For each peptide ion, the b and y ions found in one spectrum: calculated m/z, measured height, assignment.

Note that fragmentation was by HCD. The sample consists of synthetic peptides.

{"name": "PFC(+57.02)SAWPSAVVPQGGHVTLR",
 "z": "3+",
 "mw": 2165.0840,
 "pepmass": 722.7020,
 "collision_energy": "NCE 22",
 "ms2": [[245.1284, 72, "b2"], [482.7698, 631, "y9^2+"], [532.3040, 94, "y10^2+"], [709.3992, 458, "y14^2+"], [749.3076, 303, "b6"], [802.4388, 319, "y15^2+"], [881.4734, 382, "y17^2+"], [961.4887, 112, "y18^2+"], [964.5323, 1000, "y9"], [1004.4294, 129, "b9"], [1103.4979, 125, "b10"], [1202.5663, 134, "b11"]]}

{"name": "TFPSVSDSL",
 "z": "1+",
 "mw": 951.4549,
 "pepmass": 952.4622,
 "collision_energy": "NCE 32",
 "ms2": [[219.1339, 58, "y2"], [249.1234, 213, "b2"], [334.1609, 23, "y3"], [346.1761, 23, "b3"], [421.1929, 60, "y4"], [433.2082, 37, "b4"], [520.2613, 62, "y5"], [532.2766, 24, "b5"], [607.2933, 21, "y6"], [619.3086, 13, "b6"], [704.3461, 1000, "y7"], [851.4146, 39, "y8"]]}

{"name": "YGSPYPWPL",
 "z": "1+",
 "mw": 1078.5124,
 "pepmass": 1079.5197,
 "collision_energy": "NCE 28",
 "ms2": [[229.1547, 1000, "y2"], [308.1241, 35, "b3"], [405.1768, 105, "b4"], [415.2340, 96, "y3"], [512.2867, 841, "y4"], [568.2402, 228, "b5"], [665.2930, 140, "b6"], [675.3501, 96, "y5"], [772.4028, 369, "y6"], [851.3723, 707, "b7"], [859.4349, 82, "y7"], [948.4250, 81, "b8"]]}

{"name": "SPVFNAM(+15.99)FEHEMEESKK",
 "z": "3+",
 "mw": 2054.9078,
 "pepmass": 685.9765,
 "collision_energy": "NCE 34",
 "ms2": [[147.1128, 861, "y1"], [185.0921, 1000, "b2"], [246.1448, 140, "y4^2+"], [275.2078, 263, "y2"], [284.1605, 556, "b3"], [362.2398, 213, "y3"], [491.2824, 130, "y4"], [620.3250, 197, "y5"], [720.8103, 153, "y11^2+"], [751.3655, 287, "y6"], [756.3289, 326, "y12^2+"], [813.3503, 410, "y13^2+"], [880.4081, 314, "y7"], [886.8846, 778, "y14^2+"], [936.4188, 225, "y15^2+"], [1017.4670, 490, "y8"], [1146.5095, 290, "y9"], [1293.5780, 240, "y10"]]}

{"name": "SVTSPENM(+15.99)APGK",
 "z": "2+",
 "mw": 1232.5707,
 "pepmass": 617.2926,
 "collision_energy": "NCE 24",
 "ms2": [[147.1128, 101, "y1"], [187.1077, 456, "b2"], [204.1343, 43, "y2"], [288.1554, 167, "b3"], [301.1870, 348, "y3"], [372.2242, 72, "y4"], [375.1874, 92, "b4"], [430.2025, 906, "y8^2+"], [473.7186, 253, "y9^2+"], [524.2424, 634, "y10^2+"], [633.3025, 73, "y6"], [859.3978, 1000, "y8"], [933.3982, 74, "b9"], [946.4299, 351, "y9"], [1047.4775, 464, "y10"]]}

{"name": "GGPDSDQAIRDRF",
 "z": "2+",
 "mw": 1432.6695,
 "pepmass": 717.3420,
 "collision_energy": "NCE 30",
 "ms2": [[322.1874, 344, "y2"], [327.1299, 55, "b4"], [414.1619, 36, "b5"], [437.2143, 45, "y3"], [453.2512, 1000, "y7^2+"], [554.2807, 968, "y9^2+"], [634.8026, 224, "b12^2+"], [660.3206, 80, "y11^2+"], [841.3687, 32, "b9"], [997.4697, 47, "b10"], [1112.4967, 226, "b11"]]}

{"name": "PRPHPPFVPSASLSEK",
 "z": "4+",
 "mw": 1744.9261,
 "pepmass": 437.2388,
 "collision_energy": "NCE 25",
 "ms2": [[147.1128, 82, "y1"], [238.6394, 11, "y4^2+"], [244.6400, 26, "b4^2+"], [254.1611, 13, "b2"], [276.1554, 27, "y2"], [282.1554, 59, "y5^2+"], [293.1664, 10, "b5^2+"], [317.6740, 14, "y6^2+"], [341.6928, 35, "b6^2+"], [363.1874, 376, "y3"], [409.7163, 77, "y8^2+"], [415.2270, 316, "b7^2+"], [424.2279, 13, "b12^3+"], [464.7612, 1000, "b8^2+"], [476.2715, 202, "y4"], [488.2728, 244, "b4"], [513.2876, 12, "b9^2+"], [556.8036, 193, "b10^2+"], [563.3035, 450, "y5"], [592.3222, 120, "b11^2+"], [634.3406, 156, "y6"], [635.8382, 51, "b12^2+"], [721.3727, 107, "y7"], [800.4175, 37, "b15^2+"], [818.4254, 30, "y8"], [829.4468, 16, "b7"], [928.5152, 88, "b8"]]}

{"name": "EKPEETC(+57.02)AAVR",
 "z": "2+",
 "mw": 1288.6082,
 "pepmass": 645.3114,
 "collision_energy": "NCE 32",
 "ms2": [[175.1190, 55, "y1"], [274.1874, 15, "y2"], [339.1736, 4, "y6^2+"], [345.2245, 27, "y3"], [355.1976, 11, "b3"], [416.2616, 34, "y4"], [468.2162, 2, "y8^2+"], [484.2402, 9, "b4"], [508.7213, 2, "b9^2+"], [516.7426, 930, "y9^2+"], [576.2922, 74, "y5"], [580.7900, 88, "y10^2+"], [613.2828, 8, "b5"], [677.3399, 167, "y6"], [714.3304, 2, "b6"], [806.3825, 247, "y7"], [935.4251, 164, "y8"], [945.3982, 7, "b8"], [1016.4354, 8, "b9"], [1032.4779, 1000, "y9"]]}